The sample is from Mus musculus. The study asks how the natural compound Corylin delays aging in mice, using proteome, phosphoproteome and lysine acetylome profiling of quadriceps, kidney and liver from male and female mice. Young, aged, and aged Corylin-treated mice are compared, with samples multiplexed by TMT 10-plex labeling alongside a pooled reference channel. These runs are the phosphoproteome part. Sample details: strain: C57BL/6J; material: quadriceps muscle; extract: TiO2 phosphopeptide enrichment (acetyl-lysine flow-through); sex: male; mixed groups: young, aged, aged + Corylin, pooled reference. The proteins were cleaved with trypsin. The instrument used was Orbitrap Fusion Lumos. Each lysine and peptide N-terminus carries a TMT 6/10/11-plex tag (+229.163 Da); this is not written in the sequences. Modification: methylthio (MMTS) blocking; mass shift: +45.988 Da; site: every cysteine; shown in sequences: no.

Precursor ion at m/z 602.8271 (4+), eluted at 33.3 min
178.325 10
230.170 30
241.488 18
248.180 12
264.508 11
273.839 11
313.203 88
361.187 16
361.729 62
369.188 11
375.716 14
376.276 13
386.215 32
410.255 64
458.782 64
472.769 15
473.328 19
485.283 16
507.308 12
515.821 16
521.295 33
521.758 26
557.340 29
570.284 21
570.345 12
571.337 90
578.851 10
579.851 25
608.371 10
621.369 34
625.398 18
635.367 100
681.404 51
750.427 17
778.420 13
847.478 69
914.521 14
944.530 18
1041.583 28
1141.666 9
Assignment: RAPAPPPPQQPPPS[+79.9663]PVVPNR, probability 0.99
Mods: phosphorylation on S14; Molecular formula: C103[13C]4H172N30[15N]O30P; Theoretical neutral mass: 2407.2729 Da; Precursor error: +2.7 ppm; Explained intensity: 77%; Cleavages seen: 11 of 19; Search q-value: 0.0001; Protein match: Protein cordon-bleu (Cobl, Q5NBX1); Protein positions: 359-378; Species: Mus musculus; Neutral mass: 2407.279 Da
Labelled peaks: tag ion at 230.170, b4(2+) at 313.203, b5(2+) at 361.729, y3-NH3 at 369.188, y7-H3PO4(2+) at 375.716, y3 at 386.215, b6(2+) at 410.255, b7(2+) at 458.782, y9-H3PO4(2+) at 472.769, y4 at 485.283, b8(2+) at 507.308, y10-H3PO4(2+) at 521.295, y9(2+) at 521.758, y10(2+) at 570.284, b9(2+) at 571.337, b4-NH3 at 608.371, b4 at 625.398, b10(2+) at 635.367, y6 at 681.404, y7-H3PO4 at 750.427, y8-H3PO4 at 847.478, y9-H3PO4 at 944.530, y10-H3PO4 at 1041.583, b9 at 1141.666